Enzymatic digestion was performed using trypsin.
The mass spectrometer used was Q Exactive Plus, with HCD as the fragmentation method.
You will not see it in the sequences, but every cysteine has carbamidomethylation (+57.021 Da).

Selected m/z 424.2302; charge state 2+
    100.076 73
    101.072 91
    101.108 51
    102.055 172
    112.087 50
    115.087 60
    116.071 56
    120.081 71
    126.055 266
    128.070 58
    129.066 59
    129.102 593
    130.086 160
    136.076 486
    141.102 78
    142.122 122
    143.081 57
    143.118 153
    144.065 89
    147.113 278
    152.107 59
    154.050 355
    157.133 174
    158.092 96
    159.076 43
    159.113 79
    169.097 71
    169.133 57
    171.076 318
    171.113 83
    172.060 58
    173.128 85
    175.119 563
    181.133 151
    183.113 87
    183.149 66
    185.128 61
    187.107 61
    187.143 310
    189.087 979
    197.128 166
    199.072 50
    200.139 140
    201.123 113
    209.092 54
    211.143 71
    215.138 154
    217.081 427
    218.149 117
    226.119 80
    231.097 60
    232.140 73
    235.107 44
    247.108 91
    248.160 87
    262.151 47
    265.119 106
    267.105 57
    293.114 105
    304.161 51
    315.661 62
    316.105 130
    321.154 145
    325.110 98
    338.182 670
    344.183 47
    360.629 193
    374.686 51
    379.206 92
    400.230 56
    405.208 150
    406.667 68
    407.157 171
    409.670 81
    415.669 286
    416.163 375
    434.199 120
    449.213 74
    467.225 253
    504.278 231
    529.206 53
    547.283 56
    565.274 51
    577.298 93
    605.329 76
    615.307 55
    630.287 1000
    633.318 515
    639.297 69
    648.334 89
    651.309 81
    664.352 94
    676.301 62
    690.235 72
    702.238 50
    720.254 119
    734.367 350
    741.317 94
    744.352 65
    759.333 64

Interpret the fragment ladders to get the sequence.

Given a precursor m/z of 424.2302 and a charge of 2+, the neutral mass equals 846.446 Da.

y series, read from the C-terminus, starting from water plus a proton (19.018):
y1 175.119: +156.101 = R
y2 304.161: +129.042 = E
y3 405.208: +101.047 = T
y4 504.278: +99.070 = V
y5 633.318: +129.040 = E
y6 734.367: +101.049 = T
From the last y ion up to MH+: 113.09 = L/I

b ladder (N-terminus first), start = proton (1.007):
b2 215.138: +214.131 = possibly L/I + T (order not shown)
b3 344.183: +129.045 = E

The matched sequence, LTEVTER, has a theoretical mass of 846.445 Da. These steps cannot tell L from I.

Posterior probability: 99%
Assigned peaks:
102.055	immonium E
112.087	immonium R-NH3
158.092	y1-NH3
175.119	y1
187.143	a2
197.128	b2-H2O
215.138	b2
304.161	y2
344.183	b3
405.208	y3
504.278	y4
615.307	y5-H2O
633.318	y5
734.367	y6